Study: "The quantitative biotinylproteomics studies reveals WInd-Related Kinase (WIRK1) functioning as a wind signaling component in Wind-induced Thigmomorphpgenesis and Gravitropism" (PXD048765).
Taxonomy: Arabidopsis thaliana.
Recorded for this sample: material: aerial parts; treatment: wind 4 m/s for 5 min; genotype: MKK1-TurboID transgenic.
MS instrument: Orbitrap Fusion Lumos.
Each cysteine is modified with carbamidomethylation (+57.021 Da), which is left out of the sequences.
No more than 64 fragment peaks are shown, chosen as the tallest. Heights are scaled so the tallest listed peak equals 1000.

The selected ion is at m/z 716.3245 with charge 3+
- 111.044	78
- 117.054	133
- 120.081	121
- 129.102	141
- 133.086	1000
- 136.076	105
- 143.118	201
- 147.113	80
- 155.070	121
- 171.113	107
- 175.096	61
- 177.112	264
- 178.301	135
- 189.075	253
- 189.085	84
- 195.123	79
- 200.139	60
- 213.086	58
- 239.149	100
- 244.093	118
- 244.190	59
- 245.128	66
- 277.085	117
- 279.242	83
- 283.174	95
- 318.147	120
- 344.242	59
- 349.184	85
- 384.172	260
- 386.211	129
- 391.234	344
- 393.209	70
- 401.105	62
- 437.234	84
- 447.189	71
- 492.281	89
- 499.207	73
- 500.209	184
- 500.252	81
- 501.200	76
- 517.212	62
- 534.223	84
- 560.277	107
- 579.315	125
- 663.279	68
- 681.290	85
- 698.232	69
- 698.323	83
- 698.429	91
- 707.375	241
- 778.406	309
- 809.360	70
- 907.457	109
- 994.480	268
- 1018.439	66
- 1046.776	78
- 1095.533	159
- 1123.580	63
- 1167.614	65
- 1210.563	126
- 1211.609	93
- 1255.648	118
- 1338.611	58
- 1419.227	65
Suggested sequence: GIM[Oxidation]ESFQQDTSEAQSTPFK, 0.99
PTMs: oxidation on M3
Elemental formula: C91H139N23O35S
Theoretical neutral mass: 2145.9525 Da
Error: -0.4 ppm
Cleavages seen: 16 of 18
Protein: Nuclear pore complex protein NUP214 (NUP214, F4I1T7)
Protein positions: 1069-1087
Order taken from the database: G1-I2, P17-F18
Peaks accounted for: 120.081 is imm. F, 129.102 is y1-H2O+, 143.118 is a2+, 147.113 is y1+, 171.113 is b2+, 318.147 is b3+, 391.234 is y3+, 447.189 is b4+, 492.281 is y4+, 534.223 is b5+, 579.315 is y5+, 663.279 is b6-H2O+, 681.290 is b6+, 707.375 is y6+, 778.406 is y7+, 809.360 is b7+, 907.457 is y8+, 994.480 is y9+, 1095.533 is y10+, 1210.563 is y11+, 1338.611 is y12+